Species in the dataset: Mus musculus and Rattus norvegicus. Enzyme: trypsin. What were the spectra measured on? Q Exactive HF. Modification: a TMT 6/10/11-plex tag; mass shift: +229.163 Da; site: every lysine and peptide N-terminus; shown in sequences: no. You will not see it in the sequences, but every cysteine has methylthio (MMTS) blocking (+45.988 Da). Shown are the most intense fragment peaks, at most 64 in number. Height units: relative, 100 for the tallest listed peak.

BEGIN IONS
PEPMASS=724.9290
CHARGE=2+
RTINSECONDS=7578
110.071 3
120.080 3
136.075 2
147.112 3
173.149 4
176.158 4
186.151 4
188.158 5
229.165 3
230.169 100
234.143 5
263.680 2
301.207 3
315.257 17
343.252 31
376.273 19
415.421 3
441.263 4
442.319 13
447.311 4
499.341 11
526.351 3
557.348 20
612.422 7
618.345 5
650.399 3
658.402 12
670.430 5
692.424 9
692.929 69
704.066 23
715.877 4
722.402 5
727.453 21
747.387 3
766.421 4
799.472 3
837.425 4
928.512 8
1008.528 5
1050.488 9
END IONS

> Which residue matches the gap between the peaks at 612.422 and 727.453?
gap=115.031; residue=aspartate (D); residue mass=115.027

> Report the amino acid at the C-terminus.
Lysine (K).

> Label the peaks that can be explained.
230.169	whole tag
315.257	a1
343.252	b1
376.273	y1
442.319	b2
447.311	y2
499.341	b3
612.422	b4
658.402	y4-CH4SO
692.929	prec-CH4SO²⁺
722.402	y4
727.453	b5
837.425	y5

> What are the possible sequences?
IVGLDQM(+15.99)AK
Assignment confidence: 99%

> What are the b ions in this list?
b1, b2, b3, b4 and b5.

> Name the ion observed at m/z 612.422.
At m/z 612.422: b4, corresponding to the first 4 residues (IVGL), charge 1+.

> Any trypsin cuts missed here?
None.

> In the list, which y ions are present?
y1, y2, y4 and y5.